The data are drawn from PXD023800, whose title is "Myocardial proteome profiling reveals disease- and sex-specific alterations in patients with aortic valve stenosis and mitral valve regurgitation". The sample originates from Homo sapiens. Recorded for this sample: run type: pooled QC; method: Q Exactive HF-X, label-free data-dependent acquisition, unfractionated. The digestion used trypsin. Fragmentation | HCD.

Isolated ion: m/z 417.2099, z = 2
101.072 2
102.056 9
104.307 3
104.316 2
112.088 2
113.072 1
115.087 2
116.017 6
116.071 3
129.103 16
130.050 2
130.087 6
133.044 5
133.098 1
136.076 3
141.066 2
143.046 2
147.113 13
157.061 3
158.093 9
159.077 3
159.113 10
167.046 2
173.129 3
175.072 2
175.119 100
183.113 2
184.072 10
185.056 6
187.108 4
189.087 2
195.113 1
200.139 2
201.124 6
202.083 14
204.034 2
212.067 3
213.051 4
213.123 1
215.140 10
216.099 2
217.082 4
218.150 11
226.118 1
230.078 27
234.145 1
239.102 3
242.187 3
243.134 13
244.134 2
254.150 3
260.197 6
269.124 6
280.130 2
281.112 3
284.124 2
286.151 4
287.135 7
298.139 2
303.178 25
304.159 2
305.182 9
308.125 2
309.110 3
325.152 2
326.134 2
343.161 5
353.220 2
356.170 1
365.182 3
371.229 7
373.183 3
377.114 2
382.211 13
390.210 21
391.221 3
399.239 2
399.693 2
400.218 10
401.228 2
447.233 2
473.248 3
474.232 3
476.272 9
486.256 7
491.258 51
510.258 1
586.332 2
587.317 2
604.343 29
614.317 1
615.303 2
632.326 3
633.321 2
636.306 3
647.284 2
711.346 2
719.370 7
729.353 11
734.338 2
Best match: NDLTSQR
Confidence in the match: 0.99
Not ruled out: n/a
Modified residues: none | Molecular formula: C32H56N12O14 | Theoretical neutral mass: 832.4039 Da | Explained intensity: 52% | Cleavages seen: 6 of 6 | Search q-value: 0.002 | Measured neutral mass: 832.405 Da | Peptide ends: one end was not made by the enzyme
Annotation:
ion	m/z
imm Q	101.072
imm R-NH3	112.088
y1-NH3+	158.093
y1+	175.119
int(TS)	189.087
a2+	202.083
b2-H2O+	212.067
b2-NH3+	213.051
int(LT)	215.140
int(SQ)	216.099
b2+	230.078
y2-NH3+	286.151
y2+	303.178
b3-H2O+	325.152
b3-NH3+	326.134
b3+	343.161
y3-NH3+	373.183
y3+	390.210
y4-H2O+	473.248
y4-NH3+	474.232
y4+	491.258
y5-H2O+	586.332
y5-NH3+	587.317
y5+	604.343
y6+	719.370